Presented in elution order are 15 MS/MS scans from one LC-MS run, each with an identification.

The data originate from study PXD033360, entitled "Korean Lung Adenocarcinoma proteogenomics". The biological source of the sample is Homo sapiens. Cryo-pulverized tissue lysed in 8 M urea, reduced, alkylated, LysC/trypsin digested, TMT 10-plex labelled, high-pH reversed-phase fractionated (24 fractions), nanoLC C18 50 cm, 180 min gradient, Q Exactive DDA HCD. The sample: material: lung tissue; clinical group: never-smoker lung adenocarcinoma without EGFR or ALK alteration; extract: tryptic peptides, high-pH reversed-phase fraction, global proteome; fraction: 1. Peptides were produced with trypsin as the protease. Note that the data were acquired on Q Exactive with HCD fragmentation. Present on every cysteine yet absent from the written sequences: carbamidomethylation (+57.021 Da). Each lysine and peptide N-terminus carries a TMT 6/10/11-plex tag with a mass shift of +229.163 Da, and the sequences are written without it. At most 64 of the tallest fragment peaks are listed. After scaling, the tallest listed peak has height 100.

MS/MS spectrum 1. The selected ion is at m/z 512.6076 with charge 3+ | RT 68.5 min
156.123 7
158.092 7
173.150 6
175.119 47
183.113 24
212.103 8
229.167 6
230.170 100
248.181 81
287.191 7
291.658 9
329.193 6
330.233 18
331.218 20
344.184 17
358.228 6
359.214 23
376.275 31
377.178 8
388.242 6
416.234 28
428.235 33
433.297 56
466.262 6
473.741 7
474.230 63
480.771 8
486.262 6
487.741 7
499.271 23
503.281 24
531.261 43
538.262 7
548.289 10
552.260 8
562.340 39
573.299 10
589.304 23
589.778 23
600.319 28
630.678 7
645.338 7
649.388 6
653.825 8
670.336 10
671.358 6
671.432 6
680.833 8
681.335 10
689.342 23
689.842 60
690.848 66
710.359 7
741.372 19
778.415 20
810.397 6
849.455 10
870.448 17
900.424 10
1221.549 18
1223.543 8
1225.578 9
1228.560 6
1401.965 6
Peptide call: EGDRASEEGK
Est. probability: 0.99
Lower-ranked matches: none close
Mass error: +1.1 ppm
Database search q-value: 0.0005
Stretches of unproven order: S6-E7
Peak labels:
230.170	cleaved tag
433.297	y2
531.261	b3
562.340	y3
376.275	y1
416.234	b2
503.281	y7^2
589.304	y9^2
359.214	b1
778.415	y5
331.218	a1
741.372	b5-17
344.184	b4^2
849.455	y6
670.336	b4-17
552.260	b8^2
487.741	b7^2
388.242	a2

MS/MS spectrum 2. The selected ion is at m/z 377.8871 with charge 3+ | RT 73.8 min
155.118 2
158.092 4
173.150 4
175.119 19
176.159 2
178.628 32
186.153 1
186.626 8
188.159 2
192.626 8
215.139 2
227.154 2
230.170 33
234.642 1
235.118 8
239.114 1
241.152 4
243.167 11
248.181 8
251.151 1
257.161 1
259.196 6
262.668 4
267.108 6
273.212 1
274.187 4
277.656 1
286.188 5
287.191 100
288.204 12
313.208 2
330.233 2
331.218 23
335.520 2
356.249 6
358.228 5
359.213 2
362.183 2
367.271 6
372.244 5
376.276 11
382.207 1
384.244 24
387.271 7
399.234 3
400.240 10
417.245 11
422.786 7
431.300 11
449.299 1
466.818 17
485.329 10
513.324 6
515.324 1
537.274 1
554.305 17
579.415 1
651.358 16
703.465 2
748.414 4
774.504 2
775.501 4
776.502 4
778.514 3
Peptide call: GPPPHELR
Est. probability: 0.99
Lower-ranked matches: none close
Mass error: -0.4 ppm
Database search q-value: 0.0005
Stretches of unproven order: none
Peak labels:
287.191	b1
230.170	cleaved tag
384.244	b2
175.119	y1
554.305	y4
651.358	y5
288.204	y2
417.245	y3
235.118	int(PH)
267.108	int(HE)
259.196	a1
356.249	a2
158.092	y1-17
748.414	y6
399.234	y3-18
537.274	y4-17
239.114	int(HE-28)
277.656	y4^2

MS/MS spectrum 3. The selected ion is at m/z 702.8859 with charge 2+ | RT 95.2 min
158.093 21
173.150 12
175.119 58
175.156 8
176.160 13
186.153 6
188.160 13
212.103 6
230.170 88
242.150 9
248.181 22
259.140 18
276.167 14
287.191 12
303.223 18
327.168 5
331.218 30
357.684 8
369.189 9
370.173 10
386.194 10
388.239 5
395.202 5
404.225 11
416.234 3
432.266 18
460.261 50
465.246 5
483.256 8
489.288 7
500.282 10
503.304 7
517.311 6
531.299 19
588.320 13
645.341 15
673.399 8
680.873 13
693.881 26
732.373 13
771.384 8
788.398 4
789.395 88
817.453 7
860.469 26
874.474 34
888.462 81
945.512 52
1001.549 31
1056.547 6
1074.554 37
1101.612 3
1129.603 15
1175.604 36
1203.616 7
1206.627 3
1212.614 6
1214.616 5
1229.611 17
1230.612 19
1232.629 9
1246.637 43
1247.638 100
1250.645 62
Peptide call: TEAGGSGVLQTR
Est. probability: 0.99
Lower-ranked matches: none close
Mass error: +0.1 ppm
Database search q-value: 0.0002
Stretches of unproven order: none
Peak labels:
230.170	cleaved tag
789.395	b7
888.462	b8
175.119	y1
945.512	y10
460.261	b2
1074.554	y11
874.474	y9
1001.549	b9
331.218	b1
693.881	precursor-18^2
860.469	a8
158.093	y1-17
531.299	b3
303.223	a1
432.266	a2
259.140	y2-17
1129.603	b10
645.341	b5
276.167	y2
588.320	b4
732.373	b6
404.225	y3
500.282	y4-17
242.150	int(LQ)
673.399	y6
771.384	b7-18
817.453	y8
503.304	a3
517.311	y4
1056.547	y11-18
1101.612	a10

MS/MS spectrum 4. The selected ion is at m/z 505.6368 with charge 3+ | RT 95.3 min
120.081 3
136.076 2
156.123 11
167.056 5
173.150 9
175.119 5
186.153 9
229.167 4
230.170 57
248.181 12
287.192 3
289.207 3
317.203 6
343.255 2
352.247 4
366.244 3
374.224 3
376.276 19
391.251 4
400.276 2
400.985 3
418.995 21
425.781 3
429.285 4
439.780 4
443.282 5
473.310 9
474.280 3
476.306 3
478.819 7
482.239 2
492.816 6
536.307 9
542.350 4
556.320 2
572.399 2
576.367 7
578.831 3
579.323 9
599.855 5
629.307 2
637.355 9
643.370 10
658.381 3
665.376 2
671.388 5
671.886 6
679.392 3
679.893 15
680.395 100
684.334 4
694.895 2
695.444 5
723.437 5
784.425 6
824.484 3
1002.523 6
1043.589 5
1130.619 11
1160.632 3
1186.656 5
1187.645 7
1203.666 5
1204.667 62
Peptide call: SGKFTCK
Est. probability: 0.90
Lower-ranked matches: none close
Mass error: -0.6 ppm
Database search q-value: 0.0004
Stretches of unproven order: none
Peak labels:
230.170	cleaved tag
376.276	y1
536.307	y2
637.355	y3
317.203	b1
784.425	y4
599.855	y6^2
439.780	b4^2
366.244	b3^2
374.224	b2
289.207	a1
120.081	immonium F

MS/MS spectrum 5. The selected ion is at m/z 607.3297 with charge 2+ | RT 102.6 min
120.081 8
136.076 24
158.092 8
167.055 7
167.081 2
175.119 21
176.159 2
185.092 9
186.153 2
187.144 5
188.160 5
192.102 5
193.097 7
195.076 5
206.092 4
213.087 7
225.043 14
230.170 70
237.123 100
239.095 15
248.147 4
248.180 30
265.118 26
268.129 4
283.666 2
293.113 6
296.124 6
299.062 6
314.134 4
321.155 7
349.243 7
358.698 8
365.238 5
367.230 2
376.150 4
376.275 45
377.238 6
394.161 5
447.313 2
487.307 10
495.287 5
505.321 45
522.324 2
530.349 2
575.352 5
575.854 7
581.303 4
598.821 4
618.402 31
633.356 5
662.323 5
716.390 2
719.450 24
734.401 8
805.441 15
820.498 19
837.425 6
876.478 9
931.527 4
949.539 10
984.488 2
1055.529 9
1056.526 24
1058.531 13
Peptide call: FQQTAAYR
Est. probability: 0.99
Lower-ranked matches: none close
Mass error: -0.5 ppm
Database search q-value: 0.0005
Stretches of unproven order: none
Peak labels:
230.170	cleaved tag
136.076	immonium Y
175.119	y1
805.441	b5
876.478	b6
734.401	b4
158.092	y1-17
120.081	immonium F
321.155	y2-17
349.243	a1
837.425	y7
377.238	b1
633.356	b3
598.821	precursor-17^2
581.303	y5
716.390	b4-18

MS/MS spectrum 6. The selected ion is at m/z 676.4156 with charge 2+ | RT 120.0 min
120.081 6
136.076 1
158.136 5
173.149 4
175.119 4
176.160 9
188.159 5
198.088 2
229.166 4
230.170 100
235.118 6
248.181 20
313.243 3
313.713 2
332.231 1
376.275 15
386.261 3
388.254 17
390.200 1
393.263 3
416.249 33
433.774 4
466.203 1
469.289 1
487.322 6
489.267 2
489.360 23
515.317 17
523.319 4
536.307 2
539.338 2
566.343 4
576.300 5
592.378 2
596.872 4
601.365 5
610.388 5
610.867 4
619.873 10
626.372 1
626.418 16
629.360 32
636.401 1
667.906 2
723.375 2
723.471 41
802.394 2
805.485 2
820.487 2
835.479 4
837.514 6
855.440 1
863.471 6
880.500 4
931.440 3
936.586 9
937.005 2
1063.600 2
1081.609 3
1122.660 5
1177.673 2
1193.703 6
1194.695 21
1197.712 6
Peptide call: WVNPHKL
Est. probability: 0.99
Lower-ranked matches: none close
Mass error: -0.8 ppm
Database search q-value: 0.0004
Stretches of unproven order: none
Peak labels:
230.170	cleaved tag
723.471	y4
416.249	b1
629.360	b3
489.360	y2
388.254	a1
515.317	b2
626.418	y3
936.586	y6
863.471	b5
235.118	int(PH)
837.514	y5
487.322	a2
601.365	a3
610.867	b6^2
835.479	a5
667.906	precursor-17^2
592.378	int(PHK)
820.487	y5-17

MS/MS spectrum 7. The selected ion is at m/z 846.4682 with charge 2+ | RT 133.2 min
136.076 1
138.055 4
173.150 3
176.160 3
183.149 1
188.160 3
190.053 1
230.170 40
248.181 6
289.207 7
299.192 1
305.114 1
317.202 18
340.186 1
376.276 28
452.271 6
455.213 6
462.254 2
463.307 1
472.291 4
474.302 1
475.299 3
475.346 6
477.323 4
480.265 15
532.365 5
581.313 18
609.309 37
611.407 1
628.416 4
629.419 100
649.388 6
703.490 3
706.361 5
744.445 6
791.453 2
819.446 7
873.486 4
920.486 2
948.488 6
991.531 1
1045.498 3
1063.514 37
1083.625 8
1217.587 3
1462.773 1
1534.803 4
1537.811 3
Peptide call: SYEPLEDPGVK
Est. probability: 0.99
Lower-ranked matches: none close
Mass error: +2.1 ppm
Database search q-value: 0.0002
Stretches of unproven order: none
Peak labels:
629.419	y4
230.170	cleaved tag
609.309	b3
1063.514	b7
376.276	y1
581.313	a3
317.202	b1
480.265	b2
1083.625	y8
289.207	a1
819.446	b5
452.271	a2
455.213	int(PLED)
475.346	y2
948.488	b6
744.445	y5
706.361	b4
532.365	y3
873.486	y6
1217.587	b9
1045.498	b7-18
462.254	b2-18
791.453	a5
920.486	a6
136.076	immonium Y
611.407	y4-18
340.186	int(EPL)

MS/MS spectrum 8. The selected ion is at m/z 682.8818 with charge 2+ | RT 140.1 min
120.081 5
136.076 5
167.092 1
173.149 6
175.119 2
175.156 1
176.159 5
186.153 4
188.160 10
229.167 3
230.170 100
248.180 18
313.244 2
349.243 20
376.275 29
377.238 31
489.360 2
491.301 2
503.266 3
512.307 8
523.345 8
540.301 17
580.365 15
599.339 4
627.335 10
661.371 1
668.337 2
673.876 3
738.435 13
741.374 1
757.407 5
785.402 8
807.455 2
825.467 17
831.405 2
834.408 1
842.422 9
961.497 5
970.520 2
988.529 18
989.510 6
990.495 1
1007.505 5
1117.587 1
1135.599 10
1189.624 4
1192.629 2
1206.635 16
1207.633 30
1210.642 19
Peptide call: FYSGTGFK
Est. probability: 0.99
Lower-ranked matches: none close
Mass error: -3.8 ppm
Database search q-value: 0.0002
Stretches of unproven order: G4-T5
Peak labels:
230.170	cleaved tag
377.238	b1
376.275	y1
349.243	a1
988.529	y7
540.301	b2
825.467	y6
580.365	y3
738.435	y5
627.335	b3
842.422	b6
512.307	a2
785.402	b5
523.345	y2
757.407	a5
136.076	immonium Y
120.081	immonium F
599.339	a3
673.876	precursor-18^2
807.455	y6-18
970.520	y7-18

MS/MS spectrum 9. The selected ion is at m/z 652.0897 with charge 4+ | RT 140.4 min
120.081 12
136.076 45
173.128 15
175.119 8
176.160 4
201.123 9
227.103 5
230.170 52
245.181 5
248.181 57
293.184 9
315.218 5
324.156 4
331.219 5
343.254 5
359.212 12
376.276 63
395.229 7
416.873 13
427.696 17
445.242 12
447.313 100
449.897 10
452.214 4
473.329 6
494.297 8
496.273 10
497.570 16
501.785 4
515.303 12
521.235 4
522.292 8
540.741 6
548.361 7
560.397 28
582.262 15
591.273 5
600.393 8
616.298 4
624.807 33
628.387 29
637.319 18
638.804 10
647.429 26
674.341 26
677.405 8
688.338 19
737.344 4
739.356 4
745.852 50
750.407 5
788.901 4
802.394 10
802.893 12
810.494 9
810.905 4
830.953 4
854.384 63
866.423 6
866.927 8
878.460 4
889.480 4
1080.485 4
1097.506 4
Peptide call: EHENDPEM(ox)LVDLQYSLAK
Est. probability: 0.90
Lower-ranked matches: none close
Mass error: +5.7 ppm
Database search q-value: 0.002
Stretches of unproven order: E3-N4, P6-E7, M8-Q13
Peak labels:
447.313	y2
854.384	b5
376.276	y1
230.170	cleaved tag
136.076	immonium Y
560.397	y3
647.429	y4
427.696	b5^2
173.128	int(SL-28)
359.212	b1
496.273	b2
810.494	y5
201.123	int(SL)
540.741	b7^2
331.219	a1
227.103	int(PE)
739.356	b4
1080.485	b7

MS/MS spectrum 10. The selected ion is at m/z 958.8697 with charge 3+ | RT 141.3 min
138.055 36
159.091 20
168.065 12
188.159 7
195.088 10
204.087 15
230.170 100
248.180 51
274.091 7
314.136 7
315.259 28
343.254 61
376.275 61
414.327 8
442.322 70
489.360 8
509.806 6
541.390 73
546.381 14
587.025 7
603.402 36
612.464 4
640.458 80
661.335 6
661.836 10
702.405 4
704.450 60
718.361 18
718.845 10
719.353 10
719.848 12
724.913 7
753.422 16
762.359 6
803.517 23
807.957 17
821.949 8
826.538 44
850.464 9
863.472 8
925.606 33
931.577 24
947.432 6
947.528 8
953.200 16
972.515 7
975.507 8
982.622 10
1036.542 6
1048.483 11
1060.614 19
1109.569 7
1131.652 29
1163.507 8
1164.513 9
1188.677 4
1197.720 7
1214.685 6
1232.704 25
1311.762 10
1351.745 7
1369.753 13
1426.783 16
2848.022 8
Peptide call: IVVVWVGTNNHGHTAEQVTGGIK
Est. probability: 0.99
Lower-ranked matches: none close
Mass error: -1.6 ppm
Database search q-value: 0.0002
Stretches of unproven order: T8-N9
Peak labels:
230.170	cleaved tag
640.458	b4
541.390	b3
442.322	b2
376.275	y1
343.254	b1
704.450	y5
826.538	b5
603.402	y4
925.606	b6
1131.652	y9
315.259	a1
1232.704	y10
931.577	y7
803.517	y6
159.091	immonium W
1060.614	y8
953.200	precursor-17^3
1426.783	y12
753.422	b12^2
546.381	y3
1369.753	y11
195.088	int(HG)
982.622	b7
1311.762	b10
821.949	b13^2
489.360	y2
975.507	y17^2
414.327	a2
863.472	b14-18^2
724.913	b11^2
972.515	b16^2
1197.720	b9
1351.745	y11-18
1109.569	y19-17^2
1036.542	b17^2
1214.685	y10-18
612.464	a4

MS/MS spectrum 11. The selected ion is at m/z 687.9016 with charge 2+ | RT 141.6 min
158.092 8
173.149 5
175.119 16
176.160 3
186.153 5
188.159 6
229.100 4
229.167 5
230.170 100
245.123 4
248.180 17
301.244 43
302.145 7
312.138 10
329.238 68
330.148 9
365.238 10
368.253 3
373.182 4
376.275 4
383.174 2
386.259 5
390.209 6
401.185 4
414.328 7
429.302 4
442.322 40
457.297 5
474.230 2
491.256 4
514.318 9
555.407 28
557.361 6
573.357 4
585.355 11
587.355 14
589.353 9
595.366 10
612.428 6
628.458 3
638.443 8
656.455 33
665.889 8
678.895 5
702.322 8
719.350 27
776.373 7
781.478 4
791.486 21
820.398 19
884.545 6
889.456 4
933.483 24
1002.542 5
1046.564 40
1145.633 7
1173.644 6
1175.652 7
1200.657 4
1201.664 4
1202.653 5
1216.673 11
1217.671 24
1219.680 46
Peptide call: VILTPMTAGSR
Est. probability: 0.99
Lower-ranked matches: none close
Mass error: -1.2 ppm
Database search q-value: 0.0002
Stretches of unproven order: P5-M6, A8-S10
Peak labels:
230.170	cleaved tag
329.238	b1
301.244	a1
1046.564	y10
442.322	b2
656.455	b4
555.407	b3
719.350	y7
933.483	y9
820.398	y8
175.119	y1
312.138	int(TPM-18)
330.148	int(TPM)
702.322	y7-17
158.092	y1-17
638.443	b4-18
302.145	y3-17
414.328	a2
884.545	b6
390.209	y4
678.895	precursor-18^2
229.100	int(PM)
491.256	y5
373.182	y4-17
245.123	y2-17
401.185	int(PMTA)
628.458	a4
474.230	y5-17

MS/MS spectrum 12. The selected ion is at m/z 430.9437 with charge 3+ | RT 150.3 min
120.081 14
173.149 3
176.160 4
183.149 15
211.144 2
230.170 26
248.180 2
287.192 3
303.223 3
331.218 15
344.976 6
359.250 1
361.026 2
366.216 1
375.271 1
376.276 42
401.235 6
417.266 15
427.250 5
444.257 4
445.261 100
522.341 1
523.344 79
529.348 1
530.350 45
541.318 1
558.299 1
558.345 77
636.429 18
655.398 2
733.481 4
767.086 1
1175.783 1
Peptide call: TNLPIFK
Est. probability: 0.99
Lower-ranked matches: none close
Mass error: -1.6 ppm
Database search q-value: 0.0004
Stretches of unproven order: none
Peak labels:
445.261	b2
523.344	y2
558.345	b3
530.350	a3
376.276	y1
230.170	cleaved tag
636.429	y3
183.149	int(LP-28)
417.266	a2
331.218	b1
120.081	immonium F
427.250	b2-18
733.481	y4
303.223	a1
655.398	b4
211.144	int(LP)
359.250	y1-17
541.318	b3-17

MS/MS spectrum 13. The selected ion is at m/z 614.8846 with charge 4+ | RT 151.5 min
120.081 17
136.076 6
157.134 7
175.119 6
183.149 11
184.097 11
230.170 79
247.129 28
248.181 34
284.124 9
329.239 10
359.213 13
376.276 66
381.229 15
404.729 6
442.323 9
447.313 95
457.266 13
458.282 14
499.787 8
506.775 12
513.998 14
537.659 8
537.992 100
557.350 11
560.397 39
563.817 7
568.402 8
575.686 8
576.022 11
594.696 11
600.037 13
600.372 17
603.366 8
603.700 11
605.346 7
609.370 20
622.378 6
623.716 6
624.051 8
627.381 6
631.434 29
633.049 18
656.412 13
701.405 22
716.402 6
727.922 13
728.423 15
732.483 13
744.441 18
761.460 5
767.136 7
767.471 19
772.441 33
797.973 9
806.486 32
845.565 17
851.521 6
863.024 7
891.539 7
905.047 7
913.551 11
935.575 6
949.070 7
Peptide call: EVFRPLKPADLTALAK
Est. probability: 0.99
Lower-ranked matches: none close
Mass error: -1.7 ppm
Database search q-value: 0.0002
Stretches of unproven order: P5-D10
Peak labels:
537.992	b10^3
447.313	y2
230.170	cleaved tag
376.276	y1
560.397	y3
806.486	b10^2
631.434	y4
609.370	b12^3
633.049	b13^3
120.081	immonium F
845.565	y6
381.229	b4^2
458.282	b2
656.412	b7-17^2
359.213	b1
732.483	y5
913.551	b12^2
576.022	b11^3 isotope
797.973	b10-17^2
284.124	int(PAD)
575.686	b11^3
568.402	int(PLK)
949.070	b13^2
605.346	b3
863.024	b11^2
851.521	int(PLKPAD)

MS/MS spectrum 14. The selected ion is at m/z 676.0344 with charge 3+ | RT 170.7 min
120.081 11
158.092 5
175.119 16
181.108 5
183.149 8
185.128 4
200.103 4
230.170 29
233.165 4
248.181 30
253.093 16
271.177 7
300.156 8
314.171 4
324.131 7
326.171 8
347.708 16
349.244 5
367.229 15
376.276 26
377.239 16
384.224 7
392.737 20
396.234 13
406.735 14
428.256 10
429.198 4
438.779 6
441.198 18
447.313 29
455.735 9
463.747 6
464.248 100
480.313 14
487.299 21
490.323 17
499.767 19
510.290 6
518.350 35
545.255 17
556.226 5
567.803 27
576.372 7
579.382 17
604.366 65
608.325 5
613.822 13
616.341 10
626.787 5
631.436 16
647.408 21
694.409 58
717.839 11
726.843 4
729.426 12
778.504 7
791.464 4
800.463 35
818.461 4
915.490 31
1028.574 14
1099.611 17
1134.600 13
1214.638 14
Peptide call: FLNAHDAIDALEAQLR
Est. probability: 0.99
Lower-ranked matches: none close
Mass error: -1.6 ppm
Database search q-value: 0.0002
Stretches of unproven order: A4-H5, A13-L15
Peak labels:
464.248	b6^2
604.366	b3
800.463	y7
915.490	y8
230.170	cleaved tag
487.299	y4
499.767	b7^2
490.323	b2
1099.611	y10
253.093	int(HD)
175.119	y1
377.239	b1
406.735	b5^2
1028.574	y9
1214.638	y11
613.822	b9^2
729.426	y6
120.081	immonium F
616.341	y5
455.735	b6-17^2
300.156	int(DAI)
576.372	a3
324.131	int(AHD)
271.177	y2-17
158.092	y1-17
349.244	a1
200.103	int(AQ)
185.128	int(AI)
314.171	int(ALE)
429.198	int(DALE)

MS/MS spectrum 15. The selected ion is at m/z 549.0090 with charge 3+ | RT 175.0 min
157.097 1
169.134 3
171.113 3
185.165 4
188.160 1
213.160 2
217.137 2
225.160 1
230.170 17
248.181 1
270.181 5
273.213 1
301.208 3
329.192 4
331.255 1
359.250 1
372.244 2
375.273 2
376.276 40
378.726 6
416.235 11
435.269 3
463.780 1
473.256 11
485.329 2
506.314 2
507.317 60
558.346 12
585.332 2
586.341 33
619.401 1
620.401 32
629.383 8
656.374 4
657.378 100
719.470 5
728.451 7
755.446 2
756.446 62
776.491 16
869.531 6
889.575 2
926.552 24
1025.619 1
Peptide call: ADGLAVIGVLMK
Est. probability: 0.99
Lower-ranked matches: none close
Mass error: +0.1 ppm
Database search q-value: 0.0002
Stretches of unproven order: none
Peak labels:
657.378	b5
756.446	b6
507.317	y2
376.276	y1
586.341	b4
620.401	y3
926.552	b8
230.170	cleaved tag
776.491	y5
558.346	a4
416.235	b2
473.256	b3
629.383	a5
728.451	a6
869.531	b7
270.181	int(VIG)
719.470	y4
185.165	int(VI-28)
171.113	int(GL)
301.208	b1
889.575	y6
213.160	int(VI)
1025.619	b9
273.213	a1
157.097	int(GV)
359.250	y1-17